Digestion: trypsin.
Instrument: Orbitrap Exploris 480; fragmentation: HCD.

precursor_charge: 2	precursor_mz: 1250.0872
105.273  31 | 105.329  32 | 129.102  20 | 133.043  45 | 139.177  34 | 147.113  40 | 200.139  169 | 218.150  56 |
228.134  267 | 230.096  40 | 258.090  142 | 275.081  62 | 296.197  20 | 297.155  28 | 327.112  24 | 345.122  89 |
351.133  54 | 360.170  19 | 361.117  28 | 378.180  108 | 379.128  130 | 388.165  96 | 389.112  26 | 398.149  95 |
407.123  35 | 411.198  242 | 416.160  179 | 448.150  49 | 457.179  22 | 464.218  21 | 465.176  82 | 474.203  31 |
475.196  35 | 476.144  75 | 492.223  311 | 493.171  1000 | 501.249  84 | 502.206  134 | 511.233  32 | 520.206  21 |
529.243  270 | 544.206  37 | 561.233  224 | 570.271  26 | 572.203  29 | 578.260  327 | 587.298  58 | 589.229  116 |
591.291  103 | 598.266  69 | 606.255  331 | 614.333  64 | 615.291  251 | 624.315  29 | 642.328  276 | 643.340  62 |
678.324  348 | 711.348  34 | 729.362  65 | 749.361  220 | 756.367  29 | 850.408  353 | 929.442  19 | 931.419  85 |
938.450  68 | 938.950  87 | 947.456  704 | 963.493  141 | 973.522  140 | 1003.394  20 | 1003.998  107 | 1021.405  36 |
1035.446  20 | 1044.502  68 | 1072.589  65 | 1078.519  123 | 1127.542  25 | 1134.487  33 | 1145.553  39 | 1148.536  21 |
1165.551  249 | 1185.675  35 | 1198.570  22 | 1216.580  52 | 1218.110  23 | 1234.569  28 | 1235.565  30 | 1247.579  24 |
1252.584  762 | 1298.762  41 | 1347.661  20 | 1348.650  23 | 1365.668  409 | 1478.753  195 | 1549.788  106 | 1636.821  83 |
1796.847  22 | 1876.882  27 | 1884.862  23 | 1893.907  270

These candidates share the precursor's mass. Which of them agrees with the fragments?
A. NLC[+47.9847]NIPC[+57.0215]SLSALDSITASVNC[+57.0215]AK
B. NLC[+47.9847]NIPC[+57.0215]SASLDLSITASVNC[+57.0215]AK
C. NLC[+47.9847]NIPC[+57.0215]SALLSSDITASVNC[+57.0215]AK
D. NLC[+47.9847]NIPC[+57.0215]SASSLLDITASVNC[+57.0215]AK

NLC[+47.9847]NIPC[+57.0215]SALLSSDITASVNC[+57.0215]AK, labeled C.

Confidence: very likely
Assignments:
* 493.171 = b4
* 1252.584 = y12
* 947.456 = y18++
* 1365.668 = y13
* 850.408 = y8
* 678.324 = y6
* 606.255 = b5
* 578.260 = a5
* 492.223 = y4
* 642.328 = internal PC[+57.0215]SALL
* 529.243 = internal PC[+57.0215]SAL
* 1893.907 = y18
* 228.134 = b2
* 1165.551 = y11
* 749.361 = y7
* 1478.753 = y14
* 416.160 = internal PC[+57.0215]SA
* 200.139 = a2
* 258.090 = internal PC[+57.0215]
* 963.493 = y9
* 379.128 = b3
* 1078.519 = y10
* 589.229 = b5-NH3
* 378.180 = y3
* 1003.998 = y19++
* 1549.788 = y15
* 591.291 = y5
* 345.122 = internal PC[+57.0215]S
* 938.950 = y18-NH3++
* 1636.821 = y16
* 465.176 = a4
* 476.144 = b4-NH3
* 938.450 = y18-H2O++
* 275.081 = internal NC[+57.0215]
* 218.150 = y2
* 351.133 = a3
* 133.043 = immonium C(cam)
* 147.113 = y1
* 230.096 = internal PC[+57.0215]-CO
* 1021.405 = b9
* 475.196 = y4-NH3
* 1134.487 = b10
* 1235.565 = y12-NH3
* 1234.569 = y12-H2O
* 361.117 = b3-H2O
* 1876.882 = y18-NH3
* 327.112 = internal PC[+57.0215]S-H2O
* 1247.579 = b11
* 1348.650 = y13-NH3
* 1796.847 = y17
* 1003.394 = b9-H2O
* 129.102 = y1-H2O
* 1347.661 = y13-H2O
* 360.170 = y3-H2O